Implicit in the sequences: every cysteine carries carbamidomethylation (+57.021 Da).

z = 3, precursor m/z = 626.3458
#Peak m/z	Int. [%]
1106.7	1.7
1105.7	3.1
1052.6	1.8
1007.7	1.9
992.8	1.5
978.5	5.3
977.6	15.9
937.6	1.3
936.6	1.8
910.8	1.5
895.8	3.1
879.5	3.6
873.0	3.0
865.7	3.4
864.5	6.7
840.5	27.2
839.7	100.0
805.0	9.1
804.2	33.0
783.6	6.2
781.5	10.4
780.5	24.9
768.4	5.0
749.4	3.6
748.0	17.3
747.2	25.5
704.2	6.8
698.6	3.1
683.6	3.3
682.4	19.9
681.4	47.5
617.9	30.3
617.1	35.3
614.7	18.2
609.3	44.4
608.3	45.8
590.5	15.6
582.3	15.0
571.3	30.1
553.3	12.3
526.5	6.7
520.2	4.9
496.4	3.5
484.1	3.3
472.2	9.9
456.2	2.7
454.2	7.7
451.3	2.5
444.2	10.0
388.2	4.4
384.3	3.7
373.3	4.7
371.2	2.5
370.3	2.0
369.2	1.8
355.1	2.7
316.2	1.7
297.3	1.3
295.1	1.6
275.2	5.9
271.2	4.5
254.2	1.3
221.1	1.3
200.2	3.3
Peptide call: AQALSLLAAANNHGDLAVK [99%]
PTMs: none; Elemental formula: C81H137N25O26; Calculated mass: 1876.0167 Da; Mass error: -0.6 ppm; Explained intensity: 30%; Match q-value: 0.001; Precursor neutral mass: 1876.016 Da
Assigned peaks: 200.2 [b2], 271.2 [b3], 384.3 [b4], 454.2 [b5-NH3], 582.3 [y12-NH3++ or y12-H2O++], 590.5 [y12++], 704.2 [y14++], 747.2 [y15++], 768.4 [b8], 804.2 [y16++], 839.7 [y17++]

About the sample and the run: Species sampled: Arabidopsis thaliana. Digestion: trypsin. What were the spectra measured on? LTQ Orbitrap Velos. Fragment tolerance: 0.5 m/z.